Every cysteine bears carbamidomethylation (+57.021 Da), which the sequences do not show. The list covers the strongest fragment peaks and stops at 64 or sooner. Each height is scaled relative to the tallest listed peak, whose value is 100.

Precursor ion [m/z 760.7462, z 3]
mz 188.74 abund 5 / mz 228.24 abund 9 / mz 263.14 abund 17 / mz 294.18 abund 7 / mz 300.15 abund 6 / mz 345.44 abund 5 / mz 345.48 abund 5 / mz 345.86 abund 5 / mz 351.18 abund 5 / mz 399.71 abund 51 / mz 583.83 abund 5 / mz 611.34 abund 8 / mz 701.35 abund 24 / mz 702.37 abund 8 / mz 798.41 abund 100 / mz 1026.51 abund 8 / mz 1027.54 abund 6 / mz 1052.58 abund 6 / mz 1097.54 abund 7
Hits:
#1 YVIGPTGAPLTLADLPPAETQR | tentative, 60%
Observed mass: 2279.217 Da
Annotated peaks: b2 at 263.14; LAD internal at 300.15; y6++ at 351.18; y7++ at 399.71; PLTLAD internal at 611.34; y6 at 701.35; y7 at 798.41; y9 at 1026.51; b11-H2O at 1052.58; y10 at 1097.54

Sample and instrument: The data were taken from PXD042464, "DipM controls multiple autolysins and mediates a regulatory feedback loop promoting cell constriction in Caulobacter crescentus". The analysed material came from Caulobacter vibrioides. Recorded for this sample: strain: NA1000 derivative; material: cells; extract: anti-FLAG co-immunoprecipitation after formaldehyde crosslinking. The proteins underwent trypsin digestion. Instrument: Q Exactive Plus, HCD.